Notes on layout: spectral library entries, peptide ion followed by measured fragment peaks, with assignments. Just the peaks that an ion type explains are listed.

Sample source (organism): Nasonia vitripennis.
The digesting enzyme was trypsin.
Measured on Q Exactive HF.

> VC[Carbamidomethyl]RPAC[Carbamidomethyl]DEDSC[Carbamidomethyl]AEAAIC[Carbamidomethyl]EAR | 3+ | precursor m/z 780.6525
[175.119, 21.0] <y_1>
[201.087, 9.4] <internal AE>
[246.155, 16.8] <y_2>
[375.197, 9.3] <y_3>
[416.206, 28.6] <b_3>
[535.228, 64.7] <y_4>
[552.211, 14.6] <b_9²⁺>
[584.296, 8.4] <b_5>
[595.729, 15.4] <b_10²⁺>
[648.312, 65.9] <y_5>
[675.742, 13.5] <b_11²⁺>
[711.262, 10.4] <b_12²⁺>
[719.348, 92.8] <y_6>
[775.785, 15.2] <b_13²⁺>
[790.385, 100.0] <y_7>
[901.422, 8.2] <y_8-H2O>
[919.428, 75.2] <y_8>
[988.391, 14.8] <b_8>
[990.464, 62.6] <y_9>
[1103.416, 27.1] <b_9>
[1150.495, 15.4] <y_10>
[1172.448, 8.9] <b_10-H2O>
[1190.448, 21.5] <b_10>
[1237.531, 8.6] <y_11>
[1350.487, 10.2] <b_11>
Confidence in the match: 99%

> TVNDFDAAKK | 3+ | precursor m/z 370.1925
[84.081, 34.1] <Imm-K-NH3>
[87.056, 10.7] <Imm-N>
[88.040, 14.5] <Imm-D>
[120.081, 27.9] <Imm-F>
[129.102, 36.5] <y_1-H2O>
[130.086, 8.1] <y_1-NH3>
[147.113, 12.7] <y_1>
[173.128, 100.0] <a_2>
[201.123, 13.6] <b_2>
[275.209, 5.0] <y_2>
[340.195, 2.6] <y_6²⁺>
[346.242, 2.5] <y_3>
[417.282, 10.2] <y_4>
[446.218, 4.5] <y_8-NH3²⁺>
[454.724, 6.0] <y_8²⁺>
[532.306, 11.1] <y_5>
[679.379, 12.8] <y_6>
[794.402, 9.0] <y_7>
Confidence in the match: 99%

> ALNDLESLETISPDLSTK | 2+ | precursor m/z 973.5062
[185.128, 19.5] <b_2>
[335.191, 24.0] <y_3>
[414.196, 35.5] <b_4>
[660.357, 67.3] <y_6>
[747.386, 100.0] <y_7>
[961.520, 40.4] <y_9>
[1072.538, 19.1] <y_10-H2O>
[1090.560, 64.2] <y_10>
[1290.677, 65.9] <y_12>
[1419.710, 36.7] <y_13>
Confidence in the match: 99%

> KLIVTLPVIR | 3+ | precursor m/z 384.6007
[84.081, 29.8] <Imm-K-NH3>
[86.097, 100.0] <Imm-L/I>
[169.133, 8.9] <b_3-H2O²⁺>
[175.118, 22.6] <y_1>
[185.163, 3.0] <internal IV-CO>
[197.128, 14.4] <internal PV>
[201.124, 2.6] <internal VT>
[213.158, 3.7] <internal IV>
[242.665, 35.2] <y_4²⁺>
[271.175, 4.1] <y_2-NH3>
[288.203, 19.1] <y_2>
[387.270, 17.0] <y_3>
[454.340, 3.4] <b_4>
[467.296, 4.4] <y_4-NH3>
[484.322, 81.3] <y_4>
[537.373, 17.2] <b_5-H2O>
[555.383, 15.0] <b_5>
Confidence in the match: 99%